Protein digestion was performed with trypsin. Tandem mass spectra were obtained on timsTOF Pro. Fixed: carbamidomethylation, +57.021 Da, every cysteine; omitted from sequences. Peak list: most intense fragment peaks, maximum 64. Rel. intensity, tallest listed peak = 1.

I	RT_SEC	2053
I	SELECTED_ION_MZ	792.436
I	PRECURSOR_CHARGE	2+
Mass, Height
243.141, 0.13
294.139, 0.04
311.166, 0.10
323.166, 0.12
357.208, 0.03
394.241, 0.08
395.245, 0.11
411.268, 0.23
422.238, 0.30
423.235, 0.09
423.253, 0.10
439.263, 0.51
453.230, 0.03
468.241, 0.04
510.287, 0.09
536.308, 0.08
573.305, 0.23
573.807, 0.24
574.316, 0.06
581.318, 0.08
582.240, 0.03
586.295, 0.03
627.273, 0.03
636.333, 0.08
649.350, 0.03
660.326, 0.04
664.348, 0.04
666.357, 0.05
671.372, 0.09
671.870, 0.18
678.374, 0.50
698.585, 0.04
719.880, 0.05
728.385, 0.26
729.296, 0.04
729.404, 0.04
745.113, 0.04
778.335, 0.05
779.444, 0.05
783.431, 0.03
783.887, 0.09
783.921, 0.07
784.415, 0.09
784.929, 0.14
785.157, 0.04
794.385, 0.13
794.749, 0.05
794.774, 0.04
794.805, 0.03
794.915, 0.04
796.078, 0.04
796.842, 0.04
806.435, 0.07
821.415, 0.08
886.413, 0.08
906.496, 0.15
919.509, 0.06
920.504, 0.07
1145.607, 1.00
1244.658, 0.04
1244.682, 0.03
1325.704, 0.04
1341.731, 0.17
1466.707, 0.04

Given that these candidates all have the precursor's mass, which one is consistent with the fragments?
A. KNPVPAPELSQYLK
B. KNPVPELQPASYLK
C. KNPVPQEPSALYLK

Best fit: B
Matching b and y ions: 10 for A, 15 for B and 11 for C.

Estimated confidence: confident, 99%
Peak assignments: 423.253 [y3 +YLK]; 510.287 [y4 +S]; 581.318 [y5 +A]; 678.374 [y6 +P]; 806.435 [y7 +Q]; 919.509 [y8 +L]; 1145.607 [y10 +PE]; 573.305 [y10^2+]; 1244.682 [y11 +V]; 1341.731 [y12 +P]; 671.372 [y12^2+]; 728.385 [y13^2+ +N]; 243.141 [b2 +KN]; 439.263 [b4 +PV]; 536.308 [b5 +P]; 906.496 [b8 +ELQ]; 719.880 [y13-NH3^2+]; 323.166 [b3-NH3]; 422.238 [b4-NH3]; 411.268 [a4]; 783.431 [prec-H2O^2+]; 783.921 [prec-NH3^2+]; 311.166 [NPV internal]; 468.241 [PELQ internal]; 636.333 [PELQPA internal]; 573.807 [y10^2+ M+1]